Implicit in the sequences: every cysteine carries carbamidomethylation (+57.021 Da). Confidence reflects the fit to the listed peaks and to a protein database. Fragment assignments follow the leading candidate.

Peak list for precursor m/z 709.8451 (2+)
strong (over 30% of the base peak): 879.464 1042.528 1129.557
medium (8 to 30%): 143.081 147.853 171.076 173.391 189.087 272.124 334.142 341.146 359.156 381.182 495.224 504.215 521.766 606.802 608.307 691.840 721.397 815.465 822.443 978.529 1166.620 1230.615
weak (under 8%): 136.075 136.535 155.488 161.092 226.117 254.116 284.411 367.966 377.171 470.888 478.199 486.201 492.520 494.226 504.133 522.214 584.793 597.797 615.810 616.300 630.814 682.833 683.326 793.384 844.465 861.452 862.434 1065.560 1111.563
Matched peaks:
| m/z | ion |
|---|---|
| 381.182 | y3 +SM[Oxidation]K |
| 495.224 | y4 +N |
| 608.307 | y5 +I |
| 721.397 | y6 +I |
| 822.443 | y7 +T |
| 879.464 | y8 +G |
| 1042.528 | y9 +Y |
| 521.766 | y9^2 |
| 1129.557 | y10 +S |
| 1230.615 | y11 +T |
| 615.810 | y11^2 |
| 189.087 | b2 +ST |
| 377.171 | b4 +TS |
| 478.199 | y4-NH3 |
| 815.465 | y8-CH4SO |
| 861.452 | y8-H2O |
| 862.434 | y8-NH3 |
| 978.529 | y9-CH4SO |
| 1065.560 | y10-CH4SO |
| 1111.563 | y10-H2O |
| 606.802 | y11-H2O^2 |
| 171.076 | b2-H2O |
| 272.124 | b3-H2O |
| 359.156 | b4-H2O |
| 522.214 | b5-H2O |
| 793.384 | b8-H2O |
| 161.092 | a2 |
| 136.075 | Imm-Y |
Peptide call: STTSYGTIINSM[Oxidation]K
How sure: high, 99%
Mods: oxidation on M12; Precursor error: -0.2 ppm; Explained intensity: 74%; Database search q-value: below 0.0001; Organism: Ferrimicrobium acidiphilum; Observed mass: 1417.676 Da; Cleavage: one end was not made by the enzyme; Stretches of unproven order: S1-T2, S11-K13

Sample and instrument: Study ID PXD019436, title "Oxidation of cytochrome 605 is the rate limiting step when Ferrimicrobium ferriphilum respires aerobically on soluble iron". organism=Ferrimicrobium acidiphilum DSM 19497. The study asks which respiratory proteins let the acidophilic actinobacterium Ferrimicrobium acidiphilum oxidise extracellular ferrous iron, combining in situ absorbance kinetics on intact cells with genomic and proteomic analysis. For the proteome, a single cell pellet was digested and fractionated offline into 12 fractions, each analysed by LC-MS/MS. The protein sample was treated with trypsin for digestion. Setup: Orbitrap Fusion, HCD.